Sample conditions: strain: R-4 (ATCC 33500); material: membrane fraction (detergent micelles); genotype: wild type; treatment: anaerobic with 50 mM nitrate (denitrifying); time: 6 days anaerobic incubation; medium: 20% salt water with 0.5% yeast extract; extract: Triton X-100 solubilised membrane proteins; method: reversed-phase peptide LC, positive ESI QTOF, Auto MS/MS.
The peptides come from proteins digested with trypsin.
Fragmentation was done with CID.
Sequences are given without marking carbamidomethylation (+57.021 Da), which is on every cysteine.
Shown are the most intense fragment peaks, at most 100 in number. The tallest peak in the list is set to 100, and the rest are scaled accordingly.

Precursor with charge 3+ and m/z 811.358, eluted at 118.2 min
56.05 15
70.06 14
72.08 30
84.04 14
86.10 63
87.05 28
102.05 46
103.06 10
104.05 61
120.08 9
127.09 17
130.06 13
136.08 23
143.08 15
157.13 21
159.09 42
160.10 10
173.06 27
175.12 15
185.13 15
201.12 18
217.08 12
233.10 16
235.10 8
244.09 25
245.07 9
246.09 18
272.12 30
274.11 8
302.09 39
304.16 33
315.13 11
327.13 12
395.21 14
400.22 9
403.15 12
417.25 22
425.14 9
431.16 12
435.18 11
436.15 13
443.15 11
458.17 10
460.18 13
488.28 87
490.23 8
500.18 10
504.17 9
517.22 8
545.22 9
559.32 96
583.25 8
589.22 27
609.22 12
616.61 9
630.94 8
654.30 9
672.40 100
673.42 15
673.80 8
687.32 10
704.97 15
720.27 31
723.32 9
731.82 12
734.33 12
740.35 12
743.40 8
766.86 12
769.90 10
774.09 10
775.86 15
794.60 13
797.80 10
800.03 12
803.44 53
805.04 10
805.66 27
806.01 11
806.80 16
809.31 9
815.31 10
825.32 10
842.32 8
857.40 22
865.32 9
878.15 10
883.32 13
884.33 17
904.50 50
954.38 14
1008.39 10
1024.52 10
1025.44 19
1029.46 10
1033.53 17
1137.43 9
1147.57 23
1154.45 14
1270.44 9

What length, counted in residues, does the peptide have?
It contains 21 residues.

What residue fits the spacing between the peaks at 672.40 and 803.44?
The residue mass of methionine (M) is 131.04, which matches the gap of 131.04.

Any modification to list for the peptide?
Nope.

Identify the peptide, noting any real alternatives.
GDEWTMYAAEMNETMLAALER [99%]

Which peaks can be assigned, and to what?
y1 (175.12), y2 (304.16), y3 (417.25), y4 (488.28), y5 (559.32), y6 (672.40), y7 (803.44), y8 (904.50), y9 (1033.53), y10 (1147.57), b2 (173.06), b3 (302.09), b5 (589.22), b6 (720.27), b7 (883.32), b8 (954.38), b10 (1154.45), y3-NH3 (400.22), y14-NH3²⁺ (766.86), b7-H2O (865.32), int(NE) (244.09), int(AAE) (272.12), int(DEW) (431.16), imm. L/I (86.10), imm. N (87.05), imm. E (102.05), imm. M (104.05), imm. Y (136.08), imm. W (159.09), imm. E+i (103.06)

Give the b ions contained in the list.
b2, b3, b5, b6, b7, b8 and b10.

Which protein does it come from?
Poly(3-hydroxyalkanoate) polymerase subunit PhaE (phaE, I3R9Z3), residues 6 to 26.

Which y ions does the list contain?
y1, y2, y3, y4, y5, y6, y7, y8, y9 and y10.